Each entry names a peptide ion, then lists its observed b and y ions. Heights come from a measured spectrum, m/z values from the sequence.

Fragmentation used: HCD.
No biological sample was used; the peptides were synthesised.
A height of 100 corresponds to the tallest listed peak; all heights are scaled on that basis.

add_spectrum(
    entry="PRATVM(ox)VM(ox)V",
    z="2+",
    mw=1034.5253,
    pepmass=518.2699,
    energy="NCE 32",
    mzs=[118.086, 254.161, 263.161, 265.122, 325.198, 336.679, 364.190, 386.213, 426.246, 459.730, 511.225, 525.314, 672.350, 771.418, 918.454],
    intensities=[7.0, 6.0, 2.0, 40.0, 2.0, 100.0, 7.0, 30.0, 5.0, 12.0, 2.0, 35.0, 84.0, 71.0, 8.0],
    ann=["y1", "b2", "b5^2", "y2", "b3", "b6^2", "y3", "b7^2", "b4", "b8^2", "y4", "b5", "b6", "b7", "b8"]
)

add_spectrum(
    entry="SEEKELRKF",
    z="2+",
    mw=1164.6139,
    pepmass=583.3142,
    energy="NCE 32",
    mzs=[166.086, 217.082, 294.181, 346.124, 410.756, 450.282, 474.219, 475.277, 500.775, 539.798, 563.366, 603.262, 692.409, 820.504, 872.447, 949.547],
    intensities=[7.0, 71.0, 13.0, 11.0, 31.0, 16.0, 6.0, 68.0, 56.0, 12.0, 57.0, 11.0, 100.0, 75.0, 13.0, 70.0],
    ann=["y1", "b2", "y2", "b3", "y6^2", "y3", "b4", "y7^2", "b8^2", "y8^2", "y4", "b5", "y5", "y6", "b7", "y7"]
)

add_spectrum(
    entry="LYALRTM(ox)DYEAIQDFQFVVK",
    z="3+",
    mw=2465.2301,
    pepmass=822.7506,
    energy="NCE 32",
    mzs=[147.113, 246.181, 277.155, 345.250, 348.192, 490.747, 492.318, 572.279, 617.377, 620.377, 636.800, 672.319, 767.445, 850.403, 865.460, 874.914, 882.472, 980.487, 1003.488, 1010.531, 1095.549, 1123.615, 1143.550, 1194.652, 1272.593, 1323.694, 1343.630, 1456.714],
    intensities=[37.0, 35.0, 43.0, 19.0, 22.0, 8.0, 40.0, 14.0, 10.0, 14.0, 25.0, 22.0, 44.0, 9.0, 16.0, 6.0, 79.0, 45.0, 6.0, 100.0, 15.0, 29.0, 18.0, 22.0, 34.0, 7.0, 77.0, 16.0],
    ann=["y1", "y2", "b2", "y3", "b3", "b8^2", "y4", "b9^2", "b5", "y5", "b10^2", "b11^2", "y6", "b14^2", "b7", "y14^2", "y7", "b8", "y16^2", "y8", "y18^2", "y9", "b9", "y10", "b10", "y11", "b11", "b12"]
)

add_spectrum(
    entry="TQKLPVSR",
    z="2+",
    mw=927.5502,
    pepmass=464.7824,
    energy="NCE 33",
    mzs=[175.119, 229.640, 230.114, 262.151, 350.229, 358.208, 361.219, 458.272, 471.293, 571.356, 699.451, 827.510],
    intensities=[14.0, 2.0, 33.0, 3.0, 5.0, 5.0, 2.0, 100.0, 18.0, 49.0, 80.0, 2.0],
    ann=["y1", "y4^2", "b2", "y2", "y6^2", "b3", "y3", "y4", "b4", "y5", "y6", "y7"]
)

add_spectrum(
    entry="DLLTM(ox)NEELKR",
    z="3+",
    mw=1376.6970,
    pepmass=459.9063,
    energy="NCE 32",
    mzs=[175.119, 208.653, 229.118, 303.214, 342.202, 394.717, 416.298, 468.234, 518.758, 545.341, 575.300, 674.383, 788.426, 935.461, 1036.509],
    intensities=[31.0, 2.0, 51.0, 11.0, 2.0, 7.0, 14.0, 43.0, 100.0, 20.0, 51.0, 20.0, 62.0, 16.0, 4.0],
    ann=["y1", "y3^2", "b2", "y2", "b3", "y6^2", "y3", "y7^2", "y8^2", "y4", "y9^2", "y5", "y6", "y7", "y8"]
)

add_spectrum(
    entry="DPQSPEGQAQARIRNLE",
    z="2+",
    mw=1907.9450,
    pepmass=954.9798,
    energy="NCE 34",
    mzs=[213.087, 341.146, 428.178, 531.289, 628.347, 644.373, 741.395, 767.890, 784.911, 848.940, 897.466],
    intensities=[1.0, 2.0, 2.0, 1.0, 8.0, 2.0, 4.0, 2.0, 3.0, 2.0, 100.0],
    ann=["b2", "b3", "b4", "y4", "y11^2", "y5", "y13^2", "b14^2", "y14^2", "y15^2", "y16^2"]
)

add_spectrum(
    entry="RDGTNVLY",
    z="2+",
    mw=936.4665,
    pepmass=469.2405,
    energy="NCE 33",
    mzs=[182.081, 295.165, 322.162, 430.204, 544.247, 643.316, 756.400],
    intensities=[45.0, 12.0, 1.0, 3.0, 91.0, 100.0, 25.0],
    ann=["y1", "y2", "b6^2", "b4", "b5", "b6", "b7"]
)

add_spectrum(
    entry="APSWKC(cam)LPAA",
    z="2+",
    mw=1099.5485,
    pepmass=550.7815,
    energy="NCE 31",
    mzs=[161.092, 169.097, 256.129, 258.145, 365.671, 371.229, 422.213, 442.208, 470.739, 506.258, 515.263, 531.260, 570.303, 659.354, 730.334, 843.418, 845.434, 932.466, 1011.508, 1029.519],
    intensities=[8.0, 56.0, 11.0, 100.0, 2.0, 5.0, 7.0, 9.0, 30.0, 12.0, 51.0, 4.0, 11.0, 15.0, 11.0, 57.0, 17.0, 29.0, 3.0, 3.0],
    ann=["y2", "b2", "b3", "y3", "b6^2", "y4", "b7^2", "b4", "b8^2", "b9^2", "y9^2", "y5", "b5", "y6", "b6", "b7", "y7", "y8", "b9", "y9"]
)